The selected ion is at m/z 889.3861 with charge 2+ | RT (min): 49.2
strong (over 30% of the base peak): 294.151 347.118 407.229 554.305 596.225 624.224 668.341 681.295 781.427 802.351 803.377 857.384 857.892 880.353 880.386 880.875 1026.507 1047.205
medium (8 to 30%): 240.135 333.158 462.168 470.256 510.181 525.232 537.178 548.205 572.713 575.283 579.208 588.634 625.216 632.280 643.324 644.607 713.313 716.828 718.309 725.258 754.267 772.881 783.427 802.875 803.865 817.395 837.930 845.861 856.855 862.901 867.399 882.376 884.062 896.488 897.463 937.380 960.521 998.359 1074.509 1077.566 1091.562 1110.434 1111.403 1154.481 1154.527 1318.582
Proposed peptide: SSGDGGYEEDINFLM(ox)K (0.99)
Mods: oxidation on M15 | Calculated monoisotopic mass: 1776.7512 Da | Error: +3.6 ppm | Bonds covered: 9 of 15 | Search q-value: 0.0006 | Protein match: Angiotensin-converting enzyme (ACE, P12820) | Residues: 1039-1054 | Organism: Bos taurus | Observed mass: 1776.758 Da | Residues whose order the peaks leave open: G3-D4, G5-Y7, E8-D10, M15-K16
Ions assigned: 294.15 (y2), 407.23 (y3), 554.31 (y4), 668.34 (y5), 781.43 (y6), 1154.53 (y9), 802.35 (y14^2+), 845.86 (y15^2+), 347.12 (b4), 624.22 (b7), 1110.43 (b11), 857.38 (precursor-CH4SO^2+), 880.39 (precursor-H2O^2+), 880.88 (precursor-NH3^2+), 537.18 (YEED internal), 857.89 (precursor-CH4SO^2+ 13C)

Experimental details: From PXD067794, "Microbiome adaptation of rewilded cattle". Taxonomy: Bos taurus. Recorded for this sample: material: feces; setting: rewilded free-ranging herd, forest and coastal foraging; extract: microbial cell protein, in-gel tryptic digest. Proteolysis was carried out with trypsin. Recorded on timsTOF Pro.